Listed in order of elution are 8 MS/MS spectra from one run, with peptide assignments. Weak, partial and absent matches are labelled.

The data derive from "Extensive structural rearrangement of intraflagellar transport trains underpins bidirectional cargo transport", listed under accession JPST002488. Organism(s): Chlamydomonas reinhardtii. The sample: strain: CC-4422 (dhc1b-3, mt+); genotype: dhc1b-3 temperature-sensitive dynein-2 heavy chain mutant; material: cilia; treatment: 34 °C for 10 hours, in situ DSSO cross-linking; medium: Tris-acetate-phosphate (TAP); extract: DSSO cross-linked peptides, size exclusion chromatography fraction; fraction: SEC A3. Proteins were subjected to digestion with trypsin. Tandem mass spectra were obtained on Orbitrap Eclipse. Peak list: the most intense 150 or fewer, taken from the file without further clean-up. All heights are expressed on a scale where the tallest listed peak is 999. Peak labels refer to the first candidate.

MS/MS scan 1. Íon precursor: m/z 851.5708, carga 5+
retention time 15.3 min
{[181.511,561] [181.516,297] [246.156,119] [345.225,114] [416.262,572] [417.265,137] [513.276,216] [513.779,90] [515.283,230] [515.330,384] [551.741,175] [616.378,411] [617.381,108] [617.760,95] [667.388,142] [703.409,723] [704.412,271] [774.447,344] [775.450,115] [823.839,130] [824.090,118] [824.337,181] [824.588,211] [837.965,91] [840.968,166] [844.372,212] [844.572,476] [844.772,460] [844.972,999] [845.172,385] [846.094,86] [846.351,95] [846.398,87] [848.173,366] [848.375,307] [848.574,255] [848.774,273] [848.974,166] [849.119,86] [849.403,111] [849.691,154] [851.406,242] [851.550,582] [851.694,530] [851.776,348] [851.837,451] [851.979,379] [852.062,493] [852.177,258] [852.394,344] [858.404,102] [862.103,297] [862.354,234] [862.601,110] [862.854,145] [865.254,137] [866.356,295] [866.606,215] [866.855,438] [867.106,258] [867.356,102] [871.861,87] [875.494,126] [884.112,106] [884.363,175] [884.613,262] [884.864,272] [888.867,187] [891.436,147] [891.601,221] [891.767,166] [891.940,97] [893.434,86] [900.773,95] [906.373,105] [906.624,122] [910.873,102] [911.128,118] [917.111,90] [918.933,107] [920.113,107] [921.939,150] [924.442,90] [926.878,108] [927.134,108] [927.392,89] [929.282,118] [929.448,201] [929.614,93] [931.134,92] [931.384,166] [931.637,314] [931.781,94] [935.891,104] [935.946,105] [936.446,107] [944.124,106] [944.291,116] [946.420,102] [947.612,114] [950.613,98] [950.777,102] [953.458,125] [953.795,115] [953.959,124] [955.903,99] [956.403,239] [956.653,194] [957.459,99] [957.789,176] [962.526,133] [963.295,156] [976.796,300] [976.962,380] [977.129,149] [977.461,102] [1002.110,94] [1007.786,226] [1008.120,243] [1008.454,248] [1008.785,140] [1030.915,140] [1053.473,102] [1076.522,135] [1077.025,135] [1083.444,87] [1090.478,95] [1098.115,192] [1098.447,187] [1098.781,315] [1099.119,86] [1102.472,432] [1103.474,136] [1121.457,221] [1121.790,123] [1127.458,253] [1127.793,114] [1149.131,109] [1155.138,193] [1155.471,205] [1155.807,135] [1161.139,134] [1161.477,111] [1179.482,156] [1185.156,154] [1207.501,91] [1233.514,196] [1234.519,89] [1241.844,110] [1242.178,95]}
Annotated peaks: y7 703.41 | y4 416.26 | b10 1102.47 | y6 616.38 | y5 515.33 | precursor-NH3 5+ 848.17 | y8 774.45 | b29 3+ 13C2 1098.78 | precursor-NH3 5+ 13C 848.38 | precursor-NH3 5+ 13C3 848.77 | y7 13C 704.41 | precursor-NH3 5+ 13C2 848.57 | y28 3+ 13C2 1008.45 | y28 3+ 13C 1008.12 | b5 515.28 | y28 3+ 1007.79 | b11 1233.51 | b29 3+ 1098.12 | b29 3+ 13C 1098.45 | b10 2+ 551.74 | y28 3+ 13C3 1008.79 | y4 13C 417.27 | b10 13C 1103.47 | y10 962.53 | y9 875.49 | y2 246.16 | y8 13C 775.45 | y3 345.23 | y6 13C 617.38 | y26 3+ 946.42 | b8 858.40 | b11 13C 1234.52 | b29 3+ 13C3 1099.12
Peptide: KVTADPMDEDMPSPPARHEPM(ox)DHDMSDNESTASTVAVAR
How sure: 45%
Alternative assignments: KVTADPMDEDMPSPPARHEPMDHDM(ox)SDNESTASTVAVAR [40%]
Same sequence; the site is what is uncertain.

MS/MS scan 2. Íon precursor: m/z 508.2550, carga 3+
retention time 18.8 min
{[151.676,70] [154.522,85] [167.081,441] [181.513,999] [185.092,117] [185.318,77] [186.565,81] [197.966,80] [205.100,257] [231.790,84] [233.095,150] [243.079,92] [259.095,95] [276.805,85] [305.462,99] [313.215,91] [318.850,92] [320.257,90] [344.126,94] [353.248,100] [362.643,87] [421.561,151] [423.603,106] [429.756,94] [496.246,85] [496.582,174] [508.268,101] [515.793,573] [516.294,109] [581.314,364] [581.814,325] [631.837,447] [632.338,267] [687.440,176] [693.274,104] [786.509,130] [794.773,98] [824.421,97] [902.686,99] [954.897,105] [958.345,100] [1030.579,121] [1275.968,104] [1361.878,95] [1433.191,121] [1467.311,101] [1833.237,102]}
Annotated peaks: y9 2+ 515.79 | y11 2+ 631.84 | y10 2+ 581.31 | y10 2+ 13C 581.81 | y11 2+ 13C 632.34 | y6 687.44 | y11 3+ 421.56 | a2 233.10 | y7 786.51 | y9 1030.58 | y9 2+ 13C 516.29 | b3-H2O 344.13 | b2-H2O 243.08
Peptide: EMTMDEVEKGLIK
How sure: 90%

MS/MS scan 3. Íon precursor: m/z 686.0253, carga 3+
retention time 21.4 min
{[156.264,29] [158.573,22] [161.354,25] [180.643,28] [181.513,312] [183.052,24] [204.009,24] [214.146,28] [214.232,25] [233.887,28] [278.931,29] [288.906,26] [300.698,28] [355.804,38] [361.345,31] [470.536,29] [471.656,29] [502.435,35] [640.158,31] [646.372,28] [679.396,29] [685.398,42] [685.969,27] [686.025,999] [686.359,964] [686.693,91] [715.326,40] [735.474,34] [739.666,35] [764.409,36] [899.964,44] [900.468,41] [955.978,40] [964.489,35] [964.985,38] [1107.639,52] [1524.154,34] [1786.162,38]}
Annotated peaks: precursor 3+ 686.03 | precursor 3+ 13C 686.36 | precursor 3+ 13C2 686.69 | y10 1107.64 | y17 2+ 899.96 | y17 2+ 13C 900.47 | y18-NH3 2+ 955.98 | b7 715.33 | y18 2+ 13C 964.99 | y14 2+ 764.41 | y18 2+ 964.49 | y6 735.47
Peptide: KEAAEGESFGSDLKSFLIK
How sure: 90%

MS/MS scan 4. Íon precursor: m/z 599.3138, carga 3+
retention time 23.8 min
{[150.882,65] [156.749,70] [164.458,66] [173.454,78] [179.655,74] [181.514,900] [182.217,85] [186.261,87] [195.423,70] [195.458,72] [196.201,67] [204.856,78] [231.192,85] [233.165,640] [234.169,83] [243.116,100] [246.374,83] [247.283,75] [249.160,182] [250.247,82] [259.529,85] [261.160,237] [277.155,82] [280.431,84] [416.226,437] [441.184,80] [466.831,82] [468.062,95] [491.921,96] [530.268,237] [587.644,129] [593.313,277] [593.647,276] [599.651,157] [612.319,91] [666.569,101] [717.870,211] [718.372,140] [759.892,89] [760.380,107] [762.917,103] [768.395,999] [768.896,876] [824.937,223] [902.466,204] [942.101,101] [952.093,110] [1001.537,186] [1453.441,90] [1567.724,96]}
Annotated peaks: b14 2+ 768.40 | b14 2+ 13C 768.90 | a2 233.17 | precursor-H2O 3+ 593.31 | precursor-H2O 3+ 13C 593.65 | b2 261.16 | y15 2+ 824.94 | y13 2+ 717.87 | y8 902.47 | y9 1001.54 | y13 2+ 13C 718.37 | a2 13C 234.17
Peptide: FLTTFNAVEADLRGNK
How sure: 90%

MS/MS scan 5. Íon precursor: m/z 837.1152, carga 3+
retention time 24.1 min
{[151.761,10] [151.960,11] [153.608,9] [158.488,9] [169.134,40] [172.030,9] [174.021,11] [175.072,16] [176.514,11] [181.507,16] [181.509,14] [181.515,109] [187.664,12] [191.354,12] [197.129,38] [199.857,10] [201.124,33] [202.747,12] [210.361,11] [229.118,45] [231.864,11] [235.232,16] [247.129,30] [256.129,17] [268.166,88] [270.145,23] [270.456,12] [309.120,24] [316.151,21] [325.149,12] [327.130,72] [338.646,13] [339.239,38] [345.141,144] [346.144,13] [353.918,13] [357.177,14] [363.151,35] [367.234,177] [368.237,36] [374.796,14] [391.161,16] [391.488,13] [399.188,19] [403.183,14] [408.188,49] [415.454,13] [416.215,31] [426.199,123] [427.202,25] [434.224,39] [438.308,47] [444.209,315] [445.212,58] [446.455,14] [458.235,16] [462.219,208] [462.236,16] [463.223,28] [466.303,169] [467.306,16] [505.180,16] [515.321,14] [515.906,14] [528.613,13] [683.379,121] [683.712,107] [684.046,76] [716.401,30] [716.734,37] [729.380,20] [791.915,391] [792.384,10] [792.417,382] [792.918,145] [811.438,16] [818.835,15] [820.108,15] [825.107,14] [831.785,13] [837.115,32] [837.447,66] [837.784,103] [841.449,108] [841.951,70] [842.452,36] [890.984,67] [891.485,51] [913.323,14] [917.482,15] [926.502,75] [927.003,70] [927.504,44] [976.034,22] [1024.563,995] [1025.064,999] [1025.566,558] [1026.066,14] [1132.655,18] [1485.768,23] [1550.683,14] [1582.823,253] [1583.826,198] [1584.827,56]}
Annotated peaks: b11 1024.56 | b11 13C 1025.57 | y15 2+ 791.92 | y15 2+ 13C 792.42 | b5-H2O 444.21 | y15 1582.82 | b5 462.22 | y15 13C 1583.83 | internal VPVA 367.23 | internal PVAVV 466.30 | y15 2+ 13C2 792.92 | b4-H2O 345.14 | y6 683.38 | y16 2+ 841.45 | precursor 3+ 13C2 837.78 | internal PVA 268.17 | y18 2+ 926.50 | y18 2+ 13C 927.00 | y16 2+ 13C 841.95 | y17 2+ 890.98 | precursor 3+ 13C 837.45 | b5-H2O 13C 445.21 | y15 13C2 1584.83 | y17 2+ 13C 891.49 | y18 2+ 13C2 927.50 | internal VP-CO 169.13 | a5 434.22 | internal VP 197.13 | y16 2+ 13C2 842.45 | internal VPVA 13C 368.24 | b4 363.15 | internal TV 201.12 | precursor 3+ 837.12 | b5 13C 463.22 | y14 1485.77 | y19 2+ 976.03 | b8 729.38 | y4 458.24 | internal PVAVV 13C 467.31 | b2 175.07 | y8 917.48 | b4-H2O 13C 346.14
Peptide: SSSTVPVAVVPPALESAYAPKPGER
How sure: 99%

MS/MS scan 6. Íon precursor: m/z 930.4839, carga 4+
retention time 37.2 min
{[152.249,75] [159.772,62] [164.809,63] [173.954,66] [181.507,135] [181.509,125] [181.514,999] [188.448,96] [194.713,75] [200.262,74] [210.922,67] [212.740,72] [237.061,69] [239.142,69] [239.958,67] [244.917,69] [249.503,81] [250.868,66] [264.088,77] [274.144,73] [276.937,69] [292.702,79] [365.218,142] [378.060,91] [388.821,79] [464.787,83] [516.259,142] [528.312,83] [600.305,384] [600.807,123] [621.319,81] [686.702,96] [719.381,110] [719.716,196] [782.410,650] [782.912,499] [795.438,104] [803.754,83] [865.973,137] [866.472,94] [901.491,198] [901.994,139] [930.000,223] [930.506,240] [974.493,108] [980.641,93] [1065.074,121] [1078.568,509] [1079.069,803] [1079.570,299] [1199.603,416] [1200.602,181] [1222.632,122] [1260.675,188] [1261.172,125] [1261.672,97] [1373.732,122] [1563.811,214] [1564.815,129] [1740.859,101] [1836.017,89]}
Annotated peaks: b22 2+ 13C 1079.07 | y17 2+ 782.41 | b22 2+ 1078.57 | y17 2+ 13C 782.91 | y13 1199.60 | y13 2+ 600.31 | b22 2+ 13C2 1079.57 | y17 1563.81 | b18 2+ 901.49 | b22 3+ 13C 719.72 | b26 2+ 1260.68 | y13 13C 1200.60 | internal PPGL 365.22 | y11 2+ 516.26 | b18 2+ 13C 901.99 | b17 2+ 865.97 | y17 13C 1564.82 | b26 2+ 13C 1261.17 | y13 2+ 13C 600.81 | b11 1222.63 | b22 3+ 719.38 | y10 974.49 | b26 2+ 13C2 1261.67 | b17 2+ 13C 866.47
Peptide: RNSMAALDLHLPVAVAAAGPEAPPGLPAGPTSGDVTAAR
How sure: 60%

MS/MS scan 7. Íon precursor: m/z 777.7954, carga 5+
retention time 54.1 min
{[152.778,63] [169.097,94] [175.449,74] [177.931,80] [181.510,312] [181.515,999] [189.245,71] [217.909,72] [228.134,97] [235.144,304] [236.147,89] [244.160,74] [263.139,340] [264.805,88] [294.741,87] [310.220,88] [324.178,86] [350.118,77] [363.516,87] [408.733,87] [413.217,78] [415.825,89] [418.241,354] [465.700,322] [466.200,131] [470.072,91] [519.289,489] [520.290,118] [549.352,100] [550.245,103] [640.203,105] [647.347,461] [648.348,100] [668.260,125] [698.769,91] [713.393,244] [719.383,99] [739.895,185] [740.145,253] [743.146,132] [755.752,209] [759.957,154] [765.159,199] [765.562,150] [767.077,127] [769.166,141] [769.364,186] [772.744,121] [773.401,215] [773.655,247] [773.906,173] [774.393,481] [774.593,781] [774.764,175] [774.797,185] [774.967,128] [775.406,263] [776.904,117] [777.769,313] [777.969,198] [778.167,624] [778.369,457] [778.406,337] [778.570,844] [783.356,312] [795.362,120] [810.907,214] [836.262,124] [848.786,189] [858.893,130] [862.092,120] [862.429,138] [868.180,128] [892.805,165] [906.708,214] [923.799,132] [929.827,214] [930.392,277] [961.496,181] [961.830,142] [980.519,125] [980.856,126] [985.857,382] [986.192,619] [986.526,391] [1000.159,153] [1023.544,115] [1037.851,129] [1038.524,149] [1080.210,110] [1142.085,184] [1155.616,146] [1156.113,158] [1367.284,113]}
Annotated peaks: precursor-NH3 5+ 13C 774.59 | y29 3+ 13C 986.19 | y5 519.29 | precursor-NH3 5+ 774.39 | y6 647.35 | y29 3+ 13C2 986.53 | y29 3+ 985.86 | y4 418.24 | b2 263.14 | b6 783.36 | a2 235.14 | b7 930.39 | y7 775.41 | y27 3+ 929.83 | precursor-NH3 5+ 13C2 774.80 | y23 3+ 772.74 | y5 13C 520.29 | y20 2+ 1023.54 | b30 3+ 1080.21 | y6 13C 648.35 | a2 13C 236.15 | y6 2+ 324.18
Peptide: YVYDELM(ox)PAIMNLAAQAVTQHVHGSGALLQQTGSVR
How sure: 85%

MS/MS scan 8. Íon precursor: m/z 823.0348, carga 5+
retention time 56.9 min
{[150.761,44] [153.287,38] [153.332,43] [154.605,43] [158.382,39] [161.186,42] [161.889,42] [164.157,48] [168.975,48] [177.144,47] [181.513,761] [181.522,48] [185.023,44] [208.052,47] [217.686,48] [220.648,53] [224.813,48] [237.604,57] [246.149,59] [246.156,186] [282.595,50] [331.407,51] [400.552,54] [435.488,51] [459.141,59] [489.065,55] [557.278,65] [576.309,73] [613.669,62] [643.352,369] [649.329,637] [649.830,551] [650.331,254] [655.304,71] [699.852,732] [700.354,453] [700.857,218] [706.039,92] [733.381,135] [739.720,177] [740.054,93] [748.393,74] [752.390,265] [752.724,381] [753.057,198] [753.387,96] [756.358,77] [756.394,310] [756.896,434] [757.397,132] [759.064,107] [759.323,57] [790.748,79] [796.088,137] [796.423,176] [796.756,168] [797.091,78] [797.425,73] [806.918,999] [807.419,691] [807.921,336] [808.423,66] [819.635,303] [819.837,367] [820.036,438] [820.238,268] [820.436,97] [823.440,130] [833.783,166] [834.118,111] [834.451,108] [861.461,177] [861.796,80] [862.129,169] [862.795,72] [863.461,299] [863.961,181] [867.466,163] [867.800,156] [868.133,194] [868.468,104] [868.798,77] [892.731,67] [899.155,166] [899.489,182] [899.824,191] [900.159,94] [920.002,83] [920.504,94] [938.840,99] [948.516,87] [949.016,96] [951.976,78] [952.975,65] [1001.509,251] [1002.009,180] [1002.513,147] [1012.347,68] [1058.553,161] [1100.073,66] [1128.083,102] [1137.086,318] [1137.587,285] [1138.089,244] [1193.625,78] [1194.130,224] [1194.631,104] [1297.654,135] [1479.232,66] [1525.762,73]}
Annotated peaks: y16 2+ 806.92 | y14 2+ 699.85 | y16 2+ 13C 807.42 | y13 2+ 649.33 | y13 2+ 13C 649.83 | y14 2+ 13C 700.35 | precursor-NH3 5+ 13C2 820.04 | y15 2+ 13C 756.90 | y6 643.35 | precursor-NH3 5+ 13C 819.84 | y16 2+ 13C2 807.92 | b21 2+ 1137.09 | y15 2+ 756.39 | precursor-NH3 5+ 819.64 | y17 2+ 863.46 | b21 2+ 13C 1137.59 | precursor-NH3 5+ 13C3 820.24 | y13 2+ 13C2 650.33 | b18 2+ 1001.51 | b21 2+ 13C2 1138.09 | y14 2+ 13C2 700.86 | b24 3+ 13C2 868.13 | y2 246.16 | y17 2+ 13C 863.96 | b18 2+ 13C 1002.01 | b22 3+ 13C 796.42 | b22 3+ 13C2 796.76 | b23 3+ 833.78 | b24 3+ 867.47 | b24 3+ 13C 867.80 | b18 2+ 13C2 1002.51 | b22 3+ 796.09 | y13 1297.65 | y15 2+ 13C2 757.40 | b23 3+ 13C 834.12 | b23 3+ 13C2 834.45 | b24 3+ 13C3 868.47 | b21-H2O 2+ 1128.08 | b26 3+ 938.84 | y19 2+ 13C 949.02 | y18 2+ 13C 920.50 | y19 2+ 948.52 | y18 2+ 920.00 | b17 2+ 951.98 | b22 2+ 1193.63 | b22 3+ 13C3 797.09 | b7 748.39 | y16 2+ 13C3 808.42 | y18 3+ 613.67
Peptide: NTGKYAISYNFSMKPLSVLTGLLTITPASGNIDPGKDAR
How sure: 90%